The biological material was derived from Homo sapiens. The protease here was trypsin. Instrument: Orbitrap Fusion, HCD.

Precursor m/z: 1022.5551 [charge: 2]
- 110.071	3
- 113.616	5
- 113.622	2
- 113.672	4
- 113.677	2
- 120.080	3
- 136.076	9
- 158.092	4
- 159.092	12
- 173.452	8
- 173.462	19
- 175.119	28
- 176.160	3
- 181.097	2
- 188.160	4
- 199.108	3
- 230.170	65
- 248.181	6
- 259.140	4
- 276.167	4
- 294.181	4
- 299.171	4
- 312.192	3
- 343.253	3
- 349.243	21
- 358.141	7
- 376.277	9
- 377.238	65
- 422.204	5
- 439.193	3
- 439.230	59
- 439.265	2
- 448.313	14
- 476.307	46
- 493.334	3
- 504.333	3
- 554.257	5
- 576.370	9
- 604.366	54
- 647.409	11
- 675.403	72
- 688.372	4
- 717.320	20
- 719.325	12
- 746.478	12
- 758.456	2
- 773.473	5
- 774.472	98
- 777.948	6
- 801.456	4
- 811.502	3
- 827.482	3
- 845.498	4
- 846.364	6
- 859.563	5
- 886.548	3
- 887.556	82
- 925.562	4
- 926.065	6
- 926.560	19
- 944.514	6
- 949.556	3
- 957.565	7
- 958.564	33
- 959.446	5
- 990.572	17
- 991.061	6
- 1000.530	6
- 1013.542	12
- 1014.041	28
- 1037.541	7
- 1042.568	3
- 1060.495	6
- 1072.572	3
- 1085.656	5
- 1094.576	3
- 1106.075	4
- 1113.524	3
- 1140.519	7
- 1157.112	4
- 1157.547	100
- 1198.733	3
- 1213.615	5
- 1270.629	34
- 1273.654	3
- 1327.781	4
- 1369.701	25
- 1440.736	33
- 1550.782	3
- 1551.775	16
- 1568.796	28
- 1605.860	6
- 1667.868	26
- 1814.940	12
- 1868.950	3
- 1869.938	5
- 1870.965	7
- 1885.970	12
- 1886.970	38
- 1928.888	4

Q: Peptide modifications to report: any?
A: Yes, the peptide has a TMT 6/10/11-plex tag on the N-terminus.

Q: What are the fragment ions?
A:
ion	m/z
immonium F	120.08
immonium Y	136.08
y1-NH3	158.09
y1	175.12
int(PT-H2O)	181.10
int(PT)	199.11
intact tag	230.17
y2-NH3	259.14
y2	276.17
int(IPT-H2O)	294.18
int(VQA)	299.17
int(IPT)	312.19
a1	349.24
b1	377.24
y3-NH3	422.20
y3	439.23
a2	448.31
b2	476.31
y4	554.26
a3	576.37
b3	604.37
a4	647.41
b4	675.40
y5	717.32
int(PTIEYD)	719.33
a5	746.48
b5	774.47
y6	846.36
a6	859.56
b6	887.56
y7	959.45
prec-H2O++	1013.54
prec-NH3++	1014.04
y8	1060.50
b8	1085.66
y9-NH3	1140.52
y9	1157.55
b9	1198.73
y10	1270.63
b10	1327.78
y11	1369.70
y12	1440.74
y13-H2O	1550.78
y13-NH3	1551.78
y13	1568.80
b12	1605.86
y14	1667.87

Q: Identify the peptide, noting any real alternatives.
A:
1. (tmt)-FVQAVIPTIEYDYTR - 99%

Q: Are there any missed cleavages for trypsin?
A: The peptide contains none.

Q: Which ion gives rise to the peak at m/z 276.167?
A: For m/z 276.167, the assignment is y2: the last 2 residues (TR), charge 1+.